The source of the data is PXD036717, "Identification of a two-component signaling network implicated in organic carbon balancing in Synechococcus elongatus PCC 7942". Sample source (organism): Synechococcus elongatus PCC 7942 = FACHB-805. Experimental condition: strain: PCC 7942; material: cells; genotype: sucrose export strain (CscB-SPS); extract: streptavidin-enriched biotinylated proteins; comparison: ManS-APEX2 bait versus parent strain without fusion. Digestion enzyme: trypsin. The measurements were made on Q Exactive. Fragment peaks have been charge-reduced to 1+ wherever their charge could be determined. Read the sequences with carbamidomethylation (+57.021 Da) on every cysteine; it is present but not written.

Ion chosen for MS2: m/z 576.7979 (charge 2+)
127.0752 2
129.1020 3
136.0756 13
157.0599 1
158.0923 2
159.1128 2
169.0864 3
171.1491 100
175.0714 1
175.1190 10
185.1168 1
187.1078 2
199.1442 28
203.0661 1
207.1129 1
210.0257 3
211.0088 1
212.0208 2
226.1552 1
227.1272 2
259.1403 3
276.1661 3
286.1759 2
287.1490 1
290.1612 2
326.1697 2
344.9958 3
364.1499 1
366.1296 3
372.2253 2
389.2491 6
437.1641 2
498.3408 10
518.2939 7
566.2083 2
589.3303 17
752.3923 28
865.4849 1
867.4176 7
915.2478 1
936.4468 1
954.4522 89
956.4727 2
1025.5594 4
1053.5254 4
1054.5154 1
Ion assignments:
m/z 175.1190: y1 +R
m/z 276.1661: y2 +T
m/z 389.2491: y3 +I
m/z 518.2939: y4 +E
m/z 589.3303: y5 +A
m/z 752.3923: y6 +Y
m/z 867.4176: y7 +D
m/z 954.4522: y8 +S
m/z 1053.5254: y9 +V
m/z 199.1442: b2 +VV
m/z 286.1759: b3 +S
m/z 158.0923: y1-NH3
m/z 259.1403: y2-NH3
m/z 372.2253: y3-NH3
m/z 936.4468: y8-H2O
m/z 171.1491: a2
m/z 159.1128: internal VS-CO
m/z 175.0714: internal SD-CO
m/z 187.1078: internal VS
m/z 203.0661: internal SD
m/z 364.1499: internal YAE
m/z 366.1296: internal SDY
m/z 437.1641: internal SDYA
m/z 136.0756: imm. Y
Candidate peptides:
1. VVSDYAEITR: 99%
PTMs: none; Chemical formula: C50H81N13O18; Calculated monoisotopic mass: 1151.5823 Da; Precursor mass error: -0.9 ppm; Backbone bonds with an ion: 9 of 9; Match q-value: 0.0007